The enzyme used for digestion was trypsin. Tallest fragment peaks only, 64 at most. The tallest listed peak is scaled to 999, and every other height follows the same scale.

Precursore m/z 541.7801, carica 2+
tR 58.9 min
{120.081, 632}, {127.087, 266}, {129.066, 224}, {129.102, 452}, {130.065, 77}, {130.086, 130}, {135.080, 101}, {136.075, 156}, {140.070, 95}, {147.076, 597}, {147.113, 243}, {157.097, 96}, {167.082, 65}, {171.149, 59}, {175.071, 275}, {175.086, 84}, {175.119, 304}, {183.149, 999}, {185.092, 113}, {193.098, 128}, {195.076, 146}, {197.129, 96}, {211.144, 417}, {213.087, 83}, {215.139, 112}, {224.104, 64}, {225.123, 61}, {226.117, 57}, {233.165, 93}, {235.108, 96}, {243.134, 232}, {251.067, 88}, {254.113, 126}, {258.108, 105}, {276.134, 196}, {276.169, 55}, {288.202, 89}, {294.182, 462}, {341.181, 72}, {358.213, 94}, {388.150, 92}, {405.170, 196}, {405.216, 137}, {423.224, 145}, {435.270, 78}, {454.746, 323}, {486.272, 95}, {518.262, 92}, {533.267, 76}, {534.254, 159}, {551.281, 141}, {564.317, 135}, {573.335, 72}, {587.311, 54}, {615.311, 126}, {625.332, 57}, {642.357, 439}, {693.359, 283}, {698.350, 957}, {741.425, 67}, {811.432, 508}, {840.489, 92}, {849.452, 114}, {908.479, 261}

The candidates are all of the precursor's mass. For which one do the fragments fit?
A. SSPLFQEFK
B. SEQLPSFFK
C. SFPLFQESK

The answer is A. Matched b and y ion counts: 9 for A, 3 for B and 2 for C.

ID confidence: 99%
Fragment ions: 147.113 y1, 294.182 y2, 423.224 y3, 551.281 y4, 698.350 y5, 811.432 y6, 908.479 y7, 454.746 y7^2, 175.071 b2, 129.102 y1-18, 130.086 y1-17, 276.169 y2-18, 405.216 y3-18, 534.254 y4-17, 254.113 b3-18, 147.076 a2, 533.267 precursor-17^2, 157.097 int. SP-28, 167.082 int. SP-18, 183.149 int. PL-28, 185.092 int. SP, 211.144 int. PL, 258.108 int. QE, 276.134 int. FQ, 358.213 int. PLF, 486.272 int. PLFQ, 518.262 int. LFQE, 615.311 int. PLFQE, 120.081 imm(F)